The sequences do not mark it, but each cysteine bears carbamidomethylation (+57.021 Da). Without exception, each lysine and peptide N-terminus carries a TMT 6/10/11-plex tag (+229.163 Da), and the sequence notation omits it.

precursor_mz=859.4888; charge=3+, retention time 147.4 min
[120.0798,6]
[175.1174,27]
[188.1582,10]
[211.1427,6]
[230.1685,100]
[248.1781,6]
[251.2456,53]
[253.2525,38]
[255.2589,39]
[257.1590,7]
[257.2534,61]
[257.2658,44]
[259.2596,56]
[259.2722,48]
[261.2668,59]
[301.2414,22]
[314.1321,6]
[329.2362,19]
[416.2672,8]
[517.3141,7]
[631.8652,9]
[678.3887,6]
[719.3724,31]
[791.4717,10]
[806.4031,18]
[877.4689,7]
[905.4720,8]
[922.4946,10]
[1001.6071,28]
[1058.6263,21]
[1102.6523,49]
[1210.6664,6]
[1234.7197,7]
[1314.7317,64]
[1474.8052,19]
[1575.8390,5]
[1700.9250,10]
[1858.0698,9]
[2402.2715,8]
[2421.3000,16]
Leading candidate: VSTSDSVKPDTPLLFSGLVR (confidence 99%)
Share of listed intensity explained: 47%
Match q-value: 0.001
Order not shown by the fragments: S4-D5, P9-D10, P12-L13, F15-V19
Fragment ions: 120.0798 -> F immonium | 175.1174 -> y1 | 230.1685 -> whole tag | 257.1590 -> y2-NH3 | 301.2414 -> a1 | 314.1321 -> internal PDT | 329.2362 -> b1 | 416.2672 -> b2 | 517.3141 -> b3 | 631.8652 -> b8²⁺ | 678.3887 -> y6 | 719.3724 -> b5 | 791.4717 -> y7 | 806.4031 -> b6 | 905.4720 -> b7 | 1001.6071 -> y9 | 1102.6523 -> y10 | 1314.7317 -> y12 | 1474.8052 -> b10 | 1575.8390 -> b11 | 1858.0698 -> y15

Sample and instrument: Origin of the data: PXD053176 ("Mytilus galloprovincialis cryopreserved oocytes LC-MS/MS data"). Biological source: Mytilus galloprovincialis. The protease used was trypsin. The data come from LTQ Orbitrap Elite.